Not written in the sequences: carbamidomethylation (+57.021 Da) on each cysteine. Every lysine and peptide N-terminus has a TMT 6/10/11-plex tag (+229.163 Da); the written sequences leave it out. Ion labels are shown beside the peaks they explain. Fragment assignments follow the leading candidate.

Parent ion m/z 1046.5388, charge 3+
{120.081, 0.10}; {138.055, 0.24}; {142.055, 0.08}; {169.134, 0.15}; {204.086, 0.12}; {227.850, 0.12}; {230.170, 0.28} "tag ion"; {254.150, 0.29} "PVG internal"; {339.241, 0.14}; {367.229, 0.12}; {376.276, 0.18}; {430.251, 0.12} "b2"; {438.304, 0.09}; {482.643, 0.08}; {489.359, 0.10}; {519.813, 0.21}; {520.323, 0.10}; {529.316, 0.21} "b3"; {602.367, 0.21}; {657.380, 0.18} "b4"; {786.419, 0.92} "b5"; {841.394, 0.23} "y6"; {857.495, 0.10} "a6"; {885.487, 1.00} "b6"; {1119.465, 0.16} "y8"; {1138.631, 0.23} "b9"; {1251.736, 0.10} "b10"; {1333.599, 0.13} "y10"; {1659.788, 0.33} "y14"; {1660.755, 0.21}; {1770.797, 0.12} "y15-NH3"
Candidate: EAVQEVPVGLVQPASATLYDYYNPER
Match probability: 90%
Could also be: none in contention
PTMs: only the fixed ones
Elemental formula: C139[13C]4H218N33[15N]O45
Monoisotopic mass: 3136.5920 Da
Precursor mass error: +0.8 ppm
Explained intensity: 66%
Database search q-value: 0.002
Cleavage: one end was not made by the enzyme

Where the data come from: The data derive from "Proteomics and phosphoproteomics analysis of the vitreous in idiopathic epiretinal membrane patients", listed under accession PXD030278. This one is from Homo sapiens. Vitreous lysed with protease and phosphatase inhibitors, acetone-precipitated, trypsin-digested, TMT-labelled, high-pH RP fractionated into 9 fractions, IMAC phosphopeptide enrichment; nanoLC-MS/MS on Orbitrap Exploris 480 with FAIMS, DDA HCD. Experimental condition: material: vitreous humor. Protein digestion was performed with trypsin. The instrument was Orbitrap Exploris 480, and the fragmentation method was HCD.